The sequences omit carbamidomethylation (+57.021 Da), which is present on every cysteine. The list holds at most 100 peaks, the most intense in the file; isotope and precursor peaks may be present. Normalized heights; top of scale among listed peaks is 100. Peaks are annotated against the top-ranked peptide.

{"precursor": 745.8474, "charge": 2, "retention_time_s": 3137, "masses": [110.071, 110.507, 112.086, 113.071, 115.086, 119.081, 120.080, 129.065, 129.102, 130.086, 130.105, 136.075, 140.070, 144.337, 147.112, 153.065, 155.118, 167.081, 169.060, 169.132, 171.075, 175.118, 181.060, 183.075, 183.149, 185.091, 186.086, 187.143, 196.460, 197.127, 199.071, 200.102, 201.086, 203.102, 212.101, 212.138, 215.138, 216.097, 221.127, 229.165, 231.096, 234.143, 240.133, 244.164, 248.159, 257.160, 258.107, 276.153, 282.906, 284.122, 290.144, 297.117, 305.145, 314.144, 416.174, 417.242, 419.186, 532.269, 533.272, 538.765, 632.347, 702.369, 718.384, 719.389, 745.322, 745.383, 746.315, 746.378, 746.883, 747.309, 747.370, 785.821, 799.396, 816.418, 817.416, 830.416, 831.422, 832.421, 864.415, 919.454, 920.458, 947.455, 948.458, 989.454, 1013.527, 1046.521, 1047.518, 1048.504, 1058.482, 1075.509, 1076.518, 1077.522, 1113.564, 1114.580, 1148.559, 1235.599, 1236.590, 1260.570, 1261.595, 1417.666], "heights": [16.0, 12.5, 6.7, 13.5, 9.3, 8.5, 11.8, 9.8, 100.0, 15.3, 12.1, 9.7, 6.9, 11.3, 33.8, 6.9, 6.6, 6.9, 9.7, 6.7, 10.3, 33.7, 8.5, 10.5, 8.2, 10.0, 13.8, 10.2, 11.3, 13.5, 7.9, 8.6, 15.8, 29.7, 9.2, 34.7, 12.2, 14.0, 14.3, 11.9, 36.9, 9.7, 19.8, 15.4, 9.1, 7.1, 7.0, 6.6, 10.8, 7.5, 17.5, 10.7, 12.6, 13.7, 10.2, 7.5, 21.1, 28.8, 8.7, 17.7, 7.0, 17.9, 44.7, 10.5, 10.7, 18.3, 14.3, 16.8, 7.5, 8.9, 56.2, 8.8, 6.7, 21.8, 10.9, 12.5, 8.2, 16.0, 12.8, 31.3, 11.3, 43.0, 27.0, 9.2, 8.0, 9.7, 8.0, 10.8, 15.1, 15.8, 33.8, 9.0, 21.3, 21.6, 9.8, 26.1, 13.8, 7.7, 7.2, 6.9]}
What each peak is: 175.118 y1 +R | 290.144 y2 +D | 419.186 y3 +E | 532.269 y4 +I | 702.369 y6 +GI | 816.418 y7 +N | 947.455 y8 +M | 1075.509 y9 +Q | 231.096 b2 +TE | 416.174 b4 +GQ | 799.396 y7-NH3 | 1058.482 y9-NH3 | 203.102 a2 | 314.144 internal GQQ | 112.086 imm R-NH3 | 533.272 y4 isotope | 817.416 y7 isotope | 948.458 y8 isotope
Proposed sequence: TEGQQMNGIIEDR [firm]
Calculated monoisotopic mass: 1489.6831 Da; Precursor error: -1.9 ppm; Bond coverage: 9 of 12; Observed mass: 1489.680 Da; Order taken from the database: T1-E2, G3-Q4, G8-I9

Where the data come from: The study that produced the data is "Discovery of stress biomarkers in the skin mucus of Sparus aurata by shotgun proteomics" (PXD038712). The biological material was derived from Sparus aurata. The sample: material: skin mucus; treatment: hypoxia. Digestion protease: trypsin. Analysis was carried out on Q Exactive.